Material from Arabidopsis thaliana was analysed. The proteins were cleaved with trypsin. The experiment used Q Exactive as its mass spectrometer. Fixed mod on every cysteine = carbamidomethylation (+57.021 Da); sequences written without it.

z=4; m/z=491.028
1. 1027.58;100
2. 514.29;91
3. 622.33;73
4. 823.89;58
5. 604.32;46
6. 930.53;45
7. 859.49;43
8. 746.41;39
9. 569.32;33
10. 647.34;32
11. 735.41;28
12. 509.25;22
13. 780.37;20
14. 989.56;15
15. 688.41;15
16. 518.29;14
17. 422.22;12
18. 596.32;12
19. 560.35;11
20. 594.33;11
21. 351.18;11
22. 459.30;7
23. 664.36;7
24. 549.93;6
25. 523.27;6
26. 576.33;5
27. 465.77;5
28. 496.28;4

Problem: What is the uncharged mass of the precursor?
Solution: 1960.083 Da. Working: subtract the proton mass 1.00728 from the m/z, then multiply by 4.

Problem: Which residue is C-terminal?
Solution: Lysine, symbol K.

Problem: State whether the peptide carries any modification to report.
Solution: Nope.

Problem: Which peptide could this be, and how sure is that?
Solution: VHNASLIAQPALVENEKK - very strong, 99%

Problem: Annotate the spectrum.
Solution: 351.18 = b3 | 465.77 = y8 2+ | 509.25 = b5 | 514.29 = y9 2+ | 518.29 = y4 | 569.32 = y10-H2O 2+ | 604.32 = b6-H2O | 622.33 = b6 | 647.34 = y5 | 735.41 = b7 | 746.41 = y6 | 859.49 = y7 | 930.53 = y8 | 1027.58 = y9

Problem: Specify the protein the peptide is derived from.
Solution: 26S proteasome non-ATPase regulatory subunit 13 homolog A (RPN9A, Q8RWF0), residues 259 to 276 (shared; other genes: 2).

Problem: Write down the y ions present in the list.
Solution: y4, y5, y6, y7, y8 and y9.

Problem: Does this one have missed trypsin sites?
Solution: 1 missed: after K17.

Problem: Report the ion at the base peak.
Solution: The signal at m/z 1027.58 corresponds to y9, namely the last 9 residues (PALVENEKK), charge 1+.